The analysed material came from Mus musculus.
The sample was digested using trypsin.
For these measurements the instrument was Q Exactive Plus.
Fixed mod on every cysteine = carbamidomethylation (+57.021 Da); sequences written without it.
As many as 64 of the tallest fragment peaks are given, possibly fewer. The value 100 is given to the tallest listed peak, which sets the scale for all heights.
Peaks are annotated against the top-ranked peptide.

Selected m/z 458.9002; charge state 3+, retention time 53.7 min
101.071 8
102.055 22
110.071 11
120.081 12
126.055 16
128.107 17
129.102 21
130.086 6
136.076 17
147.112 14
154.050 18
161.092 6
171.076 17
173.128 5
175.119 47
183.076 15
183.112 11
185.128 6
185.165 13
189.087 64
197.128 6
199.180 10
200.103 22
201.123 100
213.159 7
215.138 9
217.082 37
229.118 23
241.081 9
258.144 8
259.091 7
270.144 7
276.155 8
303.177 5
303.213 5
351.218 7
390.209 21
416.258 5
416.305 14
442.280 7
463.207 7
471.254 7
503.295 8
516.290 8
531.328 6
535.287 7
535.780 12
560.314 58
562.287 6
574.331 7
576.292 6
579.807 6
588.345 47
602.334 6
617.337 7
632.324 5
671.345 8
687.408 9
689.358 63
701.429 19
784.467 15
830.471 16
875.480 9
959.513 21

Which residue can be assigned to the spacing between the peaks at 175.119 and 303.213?
Observed difference: 128.094. Matching residue: lysine (K). Residue mass: 128.095.

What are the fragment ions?
189.087  a2
175.119  y1
588.345  y5
217.082  b2
102.055  E immonium
959.513  y8
701.429  y6
830.471  y7
535.780  y9-NH3(2+)
101.071  Q immonium
535.287  y9-H2O(2+)
471.254  y8-H2O(2+)
351.218  y6(2+)
579.807  y10(2+)
531.328  y4
303.213  y2

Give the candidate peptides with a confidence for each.
SEAQEEIGDLKR
P(correct): 0.99
Other contenders: none

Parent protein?
Cytospin-A (Specc1l, Q2KN98), residues 766 to 777.

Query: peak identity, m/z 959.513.
What appears at m/z 959.513 is y8, namely the last 8 residues (EEIGDLKR), charge 1+.

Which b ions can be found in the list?
b2.